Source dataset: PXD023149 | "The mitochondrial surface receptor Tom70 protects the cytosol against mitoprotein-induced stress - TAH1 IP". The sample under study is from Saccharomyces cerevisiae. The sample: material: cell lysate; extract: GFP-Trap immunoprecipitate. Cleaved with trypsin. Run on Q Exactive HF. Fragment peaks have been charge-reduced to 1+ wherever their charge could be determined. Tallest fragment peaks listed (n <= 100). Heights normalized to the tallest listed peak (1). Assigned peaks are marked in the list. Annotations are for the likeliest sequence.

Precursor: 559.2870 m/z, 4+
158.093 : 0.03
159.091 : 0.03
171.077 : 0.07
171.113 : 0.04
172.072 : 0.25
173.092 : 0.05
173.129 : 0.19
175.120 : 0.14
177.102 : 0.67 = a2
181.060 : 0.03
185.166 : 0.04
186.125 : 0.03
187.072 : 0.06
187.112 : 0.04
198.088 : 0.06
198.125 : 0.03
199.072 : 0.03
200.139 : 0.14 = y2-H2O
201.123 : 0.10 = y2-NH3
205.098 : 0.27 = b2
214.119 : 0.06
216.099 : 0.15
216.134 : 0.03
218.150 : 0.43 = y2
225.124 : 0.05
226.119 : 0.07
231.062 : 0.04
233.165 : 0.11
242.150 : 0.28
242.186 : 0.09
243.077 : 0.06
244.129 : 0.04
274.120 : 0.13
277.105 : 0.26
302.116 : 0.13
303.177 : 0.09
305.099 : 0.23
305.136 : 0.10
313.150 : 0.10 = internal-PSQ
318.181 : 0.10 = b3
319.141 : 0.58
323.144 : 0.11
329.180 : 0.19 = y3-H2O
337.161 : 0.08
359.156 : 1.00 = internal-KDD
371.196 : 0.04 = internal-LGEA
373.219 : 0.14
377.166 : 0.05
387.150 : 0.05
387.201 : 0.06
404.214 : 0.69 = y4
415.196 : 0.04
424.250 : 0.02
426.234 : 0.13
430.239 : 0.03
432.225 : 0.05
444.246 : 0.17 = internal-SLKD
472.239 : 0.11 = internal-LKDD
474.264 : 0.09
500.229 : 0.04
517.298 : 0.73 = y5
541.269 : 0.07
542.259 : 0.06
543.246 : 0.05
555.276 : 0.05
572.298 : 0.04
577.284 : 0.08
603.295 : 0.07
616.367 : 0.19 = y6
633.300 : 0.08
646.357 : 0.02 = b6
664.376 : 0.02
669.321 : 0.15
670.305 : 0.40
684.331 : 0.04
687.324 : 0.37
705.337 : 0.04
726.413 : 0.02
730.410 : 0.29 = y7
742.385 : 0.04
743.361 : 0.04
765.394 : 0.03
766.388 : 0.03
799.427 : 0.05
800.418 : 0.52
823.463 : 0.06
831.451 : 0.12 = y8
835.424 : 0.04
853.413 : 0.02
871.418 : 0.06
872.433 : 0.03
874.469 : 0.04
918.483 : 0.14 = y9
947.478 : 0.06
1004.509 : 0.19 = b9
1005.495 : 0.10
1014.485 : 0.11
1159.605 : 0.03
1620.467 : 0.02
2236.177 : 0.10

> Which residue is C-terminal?
Lysine (K).

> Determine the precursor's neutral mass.
It comes to 2233.119 Da, via (m/z − 1.00728) × 4.

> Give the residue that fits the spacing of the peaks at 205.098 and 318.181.
The distance between the peaks is 113.083, which fits the residue mass of leucine or isoleucine (L/I), 113.084.

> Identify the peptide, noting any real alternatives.
GFIQSLKDDPSQSTNVLGEAK, probability 0.99

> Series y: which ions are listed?
y2, y4, y5, y6, y7, y8 and y9.